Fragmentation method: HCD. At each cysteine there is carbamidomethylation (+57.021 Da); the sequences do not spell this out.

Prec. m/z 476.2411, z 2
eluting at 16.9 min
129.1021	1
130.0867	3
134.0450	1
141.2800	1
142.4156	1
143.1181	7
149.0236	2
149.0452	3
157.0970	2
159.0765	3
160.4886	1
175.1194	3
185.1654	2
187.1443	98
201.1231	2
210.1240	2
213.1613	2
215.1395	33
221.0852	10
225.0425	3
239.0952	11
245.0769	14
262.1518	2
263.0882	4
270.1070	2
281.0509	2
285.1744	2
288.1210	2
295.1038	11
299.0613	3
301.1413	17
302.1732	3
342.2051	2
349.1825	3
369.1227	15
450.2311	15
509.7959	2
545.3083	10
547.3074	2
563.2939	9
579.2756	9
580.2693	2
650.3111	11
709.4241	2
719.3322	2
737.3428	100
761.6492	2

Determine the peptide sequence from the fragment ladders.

The neutral mass of the precursor (m/z 476.2411, 2+) is 950.468 Da.

y series read C-terminus first; origin at water plus a proton (19.018):
y1 175.1194: +156.1016 = R
y2 262.1518: +87.0324 = S
y3 349.1825: +87.0307 = S
y4 450.2311: +101.0486 = T
y5 579.2756: +129.0445 = E
y6 650.3111: +71.0355 = A
y7 737.3428: +87.0317 = S
Final y -> MH+: 214.13 = maybe L/I + T; order not shown

Stepping through the b ions from the N-terminus, beginning from a proton (1.007):
b2 215.1395: +214.1322 = maybe L/I + T; order not shown
b3 302.1732: +87.0337 = S

These steps get as far as [214.1322]SAETSSR, leaving the gaps open.

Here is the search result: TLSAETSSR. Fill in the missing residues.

TL weighs 214.132, for the gap of 214.1322.
Whole peptide: calculated 950.467 Da, measured 950.468.

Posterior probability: 99%
Annotation: 175.1194 = y1 +R, 262.1518 = y2 +S, 349.1825 = y3 +S, 450.2311 = y4 +T, 579.2756 = y5 +E, 650.3111 = y6 +A, 737.3428 = y7 +S, 215.1395 = b2 +TL, 302.1732 = b3 +S, 719.3322 = y7-H2O, 187.1443 = a2, 159.0765 = int(SA), 201.1231 = int(LS), 270.1070 = int(SAE-H2O), 288.1210 = int(SAE)